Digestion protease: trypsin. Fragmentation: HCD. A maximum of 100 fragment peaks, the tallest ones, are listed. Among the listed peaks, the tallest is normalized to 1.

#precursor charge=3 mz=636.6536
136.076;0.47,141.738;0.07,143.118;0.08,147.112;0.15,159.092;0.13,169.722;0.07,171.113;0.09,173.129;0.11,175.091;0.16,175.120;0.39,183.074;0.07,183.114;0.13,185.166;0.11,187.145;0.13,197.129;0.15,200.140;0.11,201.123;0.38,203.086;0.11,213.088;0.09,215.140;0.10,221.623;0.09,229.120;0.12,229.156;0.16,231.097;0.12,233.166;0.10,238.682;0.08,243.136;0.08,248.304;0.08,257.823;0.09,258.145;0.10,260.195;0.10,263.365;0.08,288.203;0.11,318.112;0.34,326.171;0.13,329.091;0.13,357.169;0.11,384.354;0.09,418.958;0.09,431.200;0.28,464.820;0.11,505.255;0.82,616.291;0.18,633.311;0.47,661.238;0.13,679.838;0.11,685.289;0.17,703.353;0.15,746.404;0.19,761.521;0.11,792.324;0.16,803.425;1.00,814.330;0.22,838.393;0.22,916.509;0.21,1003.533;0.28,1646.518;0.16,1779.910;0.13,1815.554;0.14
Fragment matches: y(1) +R 175.120; y(2) +L 288.203; y(4) +GC(cam) 505.255; y(5) +Q 633.311; y(6) +L 746.404; y(7) +G 803.425; y(8) +L 916.509; y(9) +S 1003.533; b(2) +MA 203.086; b(3) +D 318.112; b(7) 792.324; y(3)-NH3 431.200; y(5)-NH3 616.291; a(2) 175.091; internal LG-CO 143.118; internal LG 171.113; internal IS-CO 173.129; internal IS-H2O 183.114; internal LT-CO 187.145; internal LT-H2O 197.129; internal IS 201.123; internal TE-H2O 213.088; internal LT 215.140; internal TE 231.097; internal EI 243.136; internal SLG 258.145
Likeliest peptide: MADMLTEISLGLQGC(cam)LR [firm]
Modified residues: carbamidomethylation on C15
Molecular formula: C79H138N22O26S3
Error: +3.9 ppm
Share of listed intensity explained: 59%
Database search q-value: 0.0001
Observed mass: 1906.939 Da